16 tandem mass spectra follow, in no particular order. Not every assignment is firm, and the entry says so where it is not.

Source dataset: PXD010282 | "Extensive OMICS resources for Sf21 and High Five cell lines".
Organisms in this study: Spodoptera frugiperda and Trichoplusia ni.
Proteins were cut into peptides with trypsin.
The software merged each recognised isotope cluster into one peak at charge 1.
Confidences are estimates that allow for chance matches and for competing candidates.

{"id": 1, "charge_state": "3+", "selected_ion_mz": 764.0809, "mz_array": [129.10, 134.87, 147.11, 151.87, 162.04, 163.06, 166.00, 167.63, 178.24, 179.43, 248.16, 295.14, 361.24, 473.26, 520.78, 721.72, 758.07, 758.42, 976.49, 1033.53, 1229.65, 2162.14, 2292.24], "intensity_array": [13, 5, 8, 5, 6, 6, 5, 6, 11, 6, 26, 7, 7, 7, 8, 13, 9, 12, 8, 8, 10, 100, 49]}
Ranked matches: {"KPLVDRLDEYKEDTQVLTK": 0.90}
Ion assignments:
- y18, 2162.14
- y2, 248.16
- y1-H2O, 129.10
- b10, 1229.65
- p-H2O(3+), 758.07
- y1, 147.11
- y3, 361.24

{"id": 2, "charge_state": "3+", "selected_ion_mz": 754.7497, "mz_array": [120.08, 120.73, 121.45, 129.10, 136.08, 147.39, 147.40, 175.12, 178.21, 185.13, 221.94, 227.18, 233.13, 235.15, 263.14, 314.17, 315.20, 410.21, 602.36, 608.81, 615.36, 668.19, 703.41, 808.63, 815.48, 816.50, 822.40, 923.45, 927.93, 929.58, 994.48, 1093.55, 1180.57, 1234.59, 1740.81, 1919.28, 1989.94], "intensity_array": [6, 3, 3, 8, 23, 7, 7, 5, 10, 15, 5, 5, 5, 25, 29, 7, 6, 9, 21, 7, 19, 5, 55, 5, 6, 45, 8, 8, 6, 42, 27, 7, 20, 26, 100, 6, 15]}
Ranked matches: {"LAEIKNEYESGVLLTGELKR": 0.90}
Ion assignments:
- y6, 703.41
- y7, 816.50
- y8, 929.58
- b11, 1234.59
- Y immonium, 136.08
- y5, 602.36
- b2, 185.13
- b3, 314.17
- b11-H2O(2+), 608.81
- y1, 175.12

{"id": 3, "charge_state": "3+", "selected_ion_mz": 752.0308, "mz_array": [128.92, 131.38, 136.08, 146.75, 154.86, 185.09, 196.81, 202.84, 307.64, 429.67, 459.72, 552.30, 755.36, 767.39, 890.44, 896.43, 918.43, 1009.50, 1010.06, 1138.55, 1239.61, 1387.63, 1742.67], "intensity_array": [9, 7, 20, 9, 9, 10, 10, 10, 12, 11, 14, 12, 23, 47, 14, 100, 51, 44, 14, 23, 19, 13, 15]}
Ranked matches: {"DKREPEYPTELESQFVMR": 0.90}
Ion assignments:
- y7, 896.43
- b7, 918.43
- y6, 767.39
- y8, 1009.50
- y9, 1138.55
- b6, 755.36
- Y immonium, 136.08
- y10, 1239.61
- b7(2+), 459.72
- y4, 552.30

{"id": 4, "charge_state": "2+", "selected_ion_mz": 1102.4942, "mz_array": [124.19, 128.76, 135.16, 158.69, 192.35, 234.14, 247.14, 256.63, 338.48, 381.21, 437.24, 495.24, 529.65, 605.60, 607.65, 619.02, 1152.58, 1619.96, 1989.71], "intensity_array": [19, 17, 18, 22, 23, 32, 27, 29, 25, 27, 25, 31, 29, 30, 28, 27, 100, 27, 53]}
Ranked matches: {"IEEEC(cam)NNYTSELNNLFSK": 0.60}
Ion assignments:
- y10, 1152.58
- y2, 234.14
- y3, 381.21

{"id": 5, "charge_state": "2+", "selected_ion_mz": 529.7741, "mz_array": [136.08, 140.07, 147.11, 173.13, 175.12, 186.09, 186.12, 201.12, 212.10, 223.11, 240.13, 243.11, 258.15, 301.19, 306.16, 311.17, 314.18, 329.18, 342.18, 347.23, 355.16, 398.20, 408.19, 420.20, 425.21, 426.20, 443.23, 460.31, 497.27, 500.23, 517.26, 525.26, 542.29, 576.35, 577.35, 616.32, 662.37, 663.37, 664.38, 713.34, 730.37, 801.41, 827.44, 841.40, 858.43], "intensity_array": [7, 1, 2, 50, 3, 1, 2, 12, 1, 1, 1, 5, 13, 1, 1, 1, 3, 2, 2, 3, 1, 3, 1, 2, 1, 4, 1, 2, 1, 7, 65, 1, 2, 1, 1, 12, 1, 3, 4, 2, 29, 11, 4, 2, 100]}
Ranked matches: {"SLGANVPNMR": 0.99}
Ion assignments:
- y8, 858.43
- y4, 517.26
- a2, 173.13
- y6, 730.37
- b3, 258.15
- y5, 616.32
- b2, 201.12
- y7, 801.41
- y4-NH3, 500.23
- int. GAN, 243.11
- b5-NH3, 426.20
- y1, 175.12
- y8-NH3, 841.40
- b4, 329.18
- y3, 420.20
- b6, 542.29
- int. GANV, 342.18
- y6-NH3, 713.34
- b5, 443.23
- a4, 301.19
- b6-NH3, 525.26
- b4-H2O, 311.17
- int. PN, 212.10
- int. AN, 186.09
- b3-H2O, 240.13
- b5-H2O, 425.21
- y2, 306.16

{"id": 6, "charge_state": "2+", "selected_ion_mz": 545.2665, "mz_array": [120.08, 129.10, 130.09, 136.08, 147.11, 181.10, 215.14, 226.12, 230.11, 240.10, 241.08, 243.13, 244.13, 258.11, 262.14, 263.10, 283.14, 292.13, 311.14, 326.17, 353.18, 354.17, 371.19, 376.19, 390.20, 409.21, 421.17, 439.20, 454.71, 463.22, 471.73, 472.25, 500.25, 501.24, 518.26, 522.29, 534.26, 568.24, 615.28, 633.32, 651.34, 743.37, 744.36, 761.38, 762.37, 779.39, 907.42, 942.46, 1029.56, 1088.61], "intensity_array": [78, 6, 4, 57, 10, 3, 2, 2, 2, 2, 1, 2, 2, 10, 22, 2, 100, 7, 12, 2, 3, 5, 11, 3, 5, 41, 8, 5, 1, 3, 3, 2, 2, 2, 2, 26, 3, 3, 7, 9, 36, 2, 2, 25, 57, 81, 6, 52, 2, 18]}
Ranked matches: {"FYQEIFDK": 0.99}
Ion assignments:
- a2, 283.14
- y6, 779.39
- F immonium, 120.08
- y6-NH3, 762.37
- Y immonium, 136.08
- y7, 942.46
- y3, 409.21
- y5, 651.34
- y4, 522.29
- y6-H2O, 761.38
- y2, 262.14
- b2, 311.14
- int. QEI, 371.19
- int. QE, 258.11
- y1, 147.11
- int. YQE, 421.17
- int. YQ, 292.13
- y1-H2O, 129.10
- y6(2+), 390.20
- b3, 439.20
- y1-NH3, 130.09
- b4, 568.24
- int. QEI-H2O, 353.18
- int. YQEI, 534.26
- y7-NH3(2+), 463.22
- int. IFD, 376.19
- y7(2+), 471.73
- int. EI, 243.13
- int. QEIF, 518.26
- int. FD, 263.10
- int. EI-CO, 215.14
- int. QE-CO, 230.11
- y2-H2O, 244.13
- y5(2+), 326.17
- int. QE-H2O, 240.10

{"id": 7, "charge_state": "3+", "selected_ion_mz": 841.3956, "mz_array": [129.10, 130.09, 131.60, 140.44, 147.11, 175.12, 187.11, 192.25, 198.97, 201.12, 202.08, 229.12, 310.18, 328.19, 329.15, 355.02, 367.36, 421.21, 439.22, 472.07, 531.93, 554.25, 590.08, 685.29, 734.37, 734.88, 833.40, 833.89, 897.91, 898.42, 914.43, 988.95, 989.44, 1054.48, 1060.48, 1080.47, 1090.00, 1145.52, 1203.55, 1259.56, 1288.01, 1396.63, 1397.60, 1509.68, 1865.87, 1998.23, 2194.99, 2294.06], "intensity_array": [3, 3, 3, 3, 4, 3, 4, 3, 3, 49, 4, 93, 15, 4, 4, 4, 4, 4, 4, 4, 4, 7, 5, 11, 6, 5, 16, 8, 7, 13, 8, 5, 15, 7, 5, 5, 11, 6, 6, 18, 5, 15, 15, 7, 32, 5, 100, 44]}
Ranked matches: {"VEVSNQAEGVLHDTETKMDEYK": 0.99}
Ion assignments:
- y19, 2194.99
- b2, 229.12
- a2, 201.12
- y20, 2294.06
- y16, 1865.87
- y10, 1259.56
- y14(2+), 833.40
- y2, 310.18
- y11, 1396.63
- y15(2+) isotope, 898.42
- y5, 685.29
- b9, 914.43
- y12, 1509.68
- y4, 554.25
- y15(2+), 897.91
- y18(2+), 1054.48
- y21-NH3(2+), 1203.55
- y17-NH3(2+), 988.95
- y3, 439.22
- y3-H2O, 421.21
- b3, 328.19
- y1, 147.11
- int. VS, 187.11
- int. SN, 202.08
- int. QAE, 329.15
- y1-H2O, 129.10
- y1-NH3, 130.09

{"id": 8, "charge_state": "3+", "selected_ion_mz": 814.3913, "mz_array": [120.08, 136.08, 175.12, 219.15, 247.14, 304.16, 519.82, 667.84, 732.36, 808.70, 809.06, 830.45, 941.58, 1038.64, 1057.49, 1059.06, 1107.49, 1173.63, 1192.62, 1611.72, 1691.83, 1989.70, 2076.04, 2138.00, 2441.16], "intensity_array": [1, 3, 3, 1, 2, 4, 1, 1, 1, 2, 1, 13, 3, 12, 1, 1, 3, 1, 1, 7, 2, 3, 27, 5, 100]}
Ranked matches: {"YSDIRDVEEFLEDQRLEER": 0.90}
Ion assignments:
- p, 2441.16
- y16, 2076.04
- y6, 830.45
- b13, 1611.72
- b17, 2138.00
- y2, 304.16
- y1, 175.12
- Y immonium, 136.08
- b9, 1107.49
- y13, 1691.83
- F immonium, 120.08
- y10(2+), 667.84
- y8-NH3, 1057.49
- y11(2+), 732.36

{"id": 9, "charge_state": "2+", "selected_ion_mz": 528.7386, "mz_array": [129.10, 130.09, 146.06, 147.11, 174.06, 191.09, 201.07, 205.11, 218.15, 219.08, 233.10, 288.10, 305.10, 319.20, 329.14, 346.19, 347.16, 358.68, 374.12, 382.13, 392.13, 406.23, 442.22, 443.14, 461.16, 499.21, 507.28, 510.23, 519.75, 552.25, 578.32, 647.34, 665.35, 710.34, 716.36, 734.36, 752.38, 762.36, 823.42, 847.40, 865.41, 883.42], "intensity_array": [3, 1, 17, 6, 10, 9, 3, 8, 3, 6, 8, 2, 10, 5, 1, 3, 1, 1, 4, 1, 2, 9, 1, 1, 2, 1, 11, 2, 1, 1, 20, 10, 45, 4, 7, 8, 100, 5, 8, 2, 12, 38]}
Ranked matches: {"(ac)-MMSSATSTAK": 0.99}
Ion assignments:
- y8, 752.38
- y7, 665.35
- y9, 883.42
- y6, 578.32
- a1, 146.06
- y9-H2O, 865.41
- y5, 507.28
- b1, 174.06
- b2, 305.10
- y7-H2O, 647.34
- y4, 406.23
- int. MS-CO, 191.09
- y8-H2O, 734.36
- y1, 147.11
- int. MS, 219.08
- y3, 319.20
- b3-H2O, 374.12
- y2, 218.15
- y1-H2O, 129.10
- int. MS-H2O, 201.07
- b4-H2O, 461.16
- b3, 392.13
- y1-NH3, 130.09
- int. SSAT, 347.16
- y9(2+), 442.22

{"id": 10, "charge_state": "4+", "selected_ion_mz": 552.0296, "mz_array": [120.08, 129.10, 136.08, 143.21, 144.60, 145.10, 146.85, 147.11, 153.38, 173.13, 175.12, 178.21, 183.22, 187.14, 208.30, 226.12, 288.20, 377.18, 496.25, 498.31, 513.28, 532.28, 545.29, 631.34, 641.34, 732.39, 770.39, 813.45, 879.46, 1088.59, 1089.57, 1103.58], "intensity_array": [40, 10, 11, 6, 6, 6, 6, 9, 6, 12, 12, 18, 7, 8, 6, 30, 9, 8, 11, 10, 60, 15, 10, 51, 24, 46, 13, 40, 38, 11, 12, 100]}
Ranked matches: {"QRLDQEM(ox)TVFQDSLHTLK": 0.90}
Ion assignments:
- b4, 513.28
- F immonium, 120.08
- y7, 813.45
- b5, 641.34
- b6, 770.39
- y9, 1088.59
- b4-NH3, 496.25
- y4, 498.31
- y1-H2O, 129.10
- y1, 147.11
- b6-NH3(2+), 377.18

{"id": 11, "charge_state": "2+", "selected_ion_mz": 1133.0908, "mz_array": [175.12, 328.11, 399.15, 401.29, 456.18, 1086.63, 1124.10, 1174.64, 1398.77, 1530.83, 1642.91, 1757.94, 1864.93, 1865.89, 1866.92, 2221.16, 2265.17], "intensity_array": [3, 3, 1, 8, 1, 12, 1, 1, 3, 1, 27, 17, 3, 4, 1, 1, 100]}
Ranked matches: {"(pyro)-QIAPDDAGVTLDALRETDLLR": 0.90}
Ion assignments:
- p, 2265.17
- y15, 1642.91
- y16, 1757.94
- y9, 1086.63
- y3, 401.29
- y1, 175.12
- y12-NH3, 1398.77
- int. PDD, 328.11
- p-H2O(2+), 1124.10
- int. PDDAG, 456.18
- int. APDD, 399.15

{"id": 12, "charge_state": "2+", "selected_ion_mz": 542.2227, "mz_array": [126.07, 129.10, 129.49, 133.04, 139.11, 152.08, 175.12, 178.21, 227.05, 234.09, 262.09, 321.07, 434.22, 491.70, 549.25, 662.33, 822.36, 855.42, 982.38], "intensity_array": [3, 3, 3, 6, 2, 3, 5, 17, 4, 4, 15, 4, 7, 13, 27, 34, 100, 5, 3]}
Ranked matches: {"TC(cam)C(cam)LDC(cam)VR": 0.99}
Ion assignments:
- y6, 822.36
- y5, 662.33
- y4, 549.25
- b2, 262.09
- y7(2+), 491.70
- y3, 434.22
- C(cam) immonium, 133.04
- y1, 175.12
- a2, 234.09
- int. C(cam)C(cam), 321.07

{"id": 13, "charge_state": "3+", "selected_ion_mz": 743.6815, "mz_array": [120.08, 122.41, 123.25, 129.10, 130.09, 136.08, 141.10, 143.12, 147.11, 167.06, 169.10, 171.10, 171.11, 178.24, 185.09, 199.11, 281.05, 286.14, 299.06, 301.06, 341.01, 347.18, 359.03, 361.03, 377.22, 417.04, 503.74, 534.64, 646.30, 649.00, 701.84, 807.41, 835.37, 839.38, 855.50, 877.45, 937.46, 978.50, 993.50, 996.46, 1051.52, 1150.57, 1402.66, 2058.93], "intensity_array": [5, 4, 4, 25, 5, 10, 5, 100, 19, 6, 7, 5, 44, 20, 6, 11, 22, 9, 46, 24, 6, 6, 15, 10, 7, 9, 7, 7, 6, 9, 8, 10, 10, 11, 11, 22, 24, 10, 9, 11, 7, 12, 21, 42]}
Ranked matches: {"GLDDDTPLHDATTSGNLEMVK": 0.90}
Ion assignments:
- a2, 143.12
- b2, 171.11
- y19, 2058.93
- y1-H2O, 129.10
- y8, 877.45
- y13, 1402.66
- y1, 147.11
- y11, 1150.57
- int. TP, 199.11
- y9, 978.50
- b3, 286.14
- y13(2+), 701.84
- y3, 377.22
- y1-NH3, 130.09

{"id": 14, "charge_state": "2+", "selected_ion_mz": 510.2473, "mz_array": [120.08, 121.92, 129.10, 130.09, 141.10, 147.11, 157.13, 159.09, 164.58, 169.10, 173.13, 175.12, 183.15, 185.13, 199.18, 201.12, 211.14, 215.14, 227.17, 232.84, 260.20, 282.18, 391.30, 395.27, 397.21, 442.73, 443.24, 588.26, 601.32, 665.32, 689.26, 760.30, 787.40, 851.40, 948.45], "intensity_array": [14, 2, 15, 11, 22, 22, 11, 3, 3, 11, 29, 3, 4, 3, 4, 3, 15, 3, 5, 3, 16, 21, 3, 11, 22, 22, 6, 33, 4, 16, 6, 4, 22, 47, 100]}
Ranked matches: {"APWM(ox)EELK": 0.99}
Ion assignments:
- y7, 948.45
- y6, 851.40
- y6-CH4SO, 787.40
- y1, 147.11
- a2, 141.10
- y5, 665.32
- y2, 260.20
- y1-H2O, 129.10
- y1-NH3, 130.09
- b2, 169.10
- int. PWM(ox)EE, 689.26
- b6, 760.30
- W immonium, 159.09

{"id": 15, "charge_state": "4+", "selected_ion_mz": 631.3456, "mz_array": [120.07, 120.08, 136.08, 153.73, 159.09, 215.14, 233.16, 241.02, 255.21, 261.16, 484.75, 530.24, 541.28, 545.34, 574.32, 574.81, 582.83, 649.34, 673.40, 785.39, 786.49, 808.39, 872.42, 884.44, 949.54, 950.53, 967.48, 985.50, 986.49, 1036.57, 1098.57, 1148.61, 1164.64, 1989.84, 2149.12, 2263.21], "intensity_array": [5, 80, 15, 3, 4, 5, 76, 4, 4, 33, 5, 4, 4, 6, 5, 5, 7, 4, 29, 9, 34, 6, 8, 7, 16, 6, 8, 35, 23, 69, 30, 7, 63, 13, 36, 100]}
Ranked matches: {"FLITDRPSDVTIQSYLQELRK": 0.90}
Ion assignments:
- F immonium, 120.08
- a2, 233.16
- y8, 1036.57
- y9, 1164.64
- y18, 2149.12
- y6, 786.49
- b2, 261.16
- y5, 673.40
- y7, 949.54
- Y immonium, 136.08
- y9(2+), 582.83
- y4, 545.34
- y9-NH3(2+), 574.32
- int. IT, 215.14

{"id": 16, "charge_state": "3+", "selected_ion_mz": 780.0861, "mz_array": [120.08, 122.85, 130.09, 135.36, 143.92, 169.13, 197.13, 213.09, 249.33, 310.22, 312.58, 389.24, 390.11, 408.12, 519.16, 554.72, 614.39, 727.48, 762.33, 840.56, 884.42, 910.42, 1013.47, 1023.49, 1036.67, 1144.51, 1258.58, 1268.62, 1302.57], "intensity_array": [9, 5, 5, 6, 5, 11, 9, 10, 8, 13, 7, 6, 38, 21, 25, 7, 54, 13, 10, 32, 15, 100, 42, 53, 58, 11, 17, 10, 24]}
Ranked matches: {"LRGNQDAEEMGTPVILPTGVLK": 0.90}
Ion assignments:
- y10, 1036.67
- y6, 614.39
- b9, 1013.47
- y8, 840.56
- b12, 1302.57
- b8, 884.42
- y7, 727.48
- int. PVI, 310.22
- int. PV-CO, 169.13
- b10, 1144.51
- int. PV, 197.13
- y1-NH3, 130.09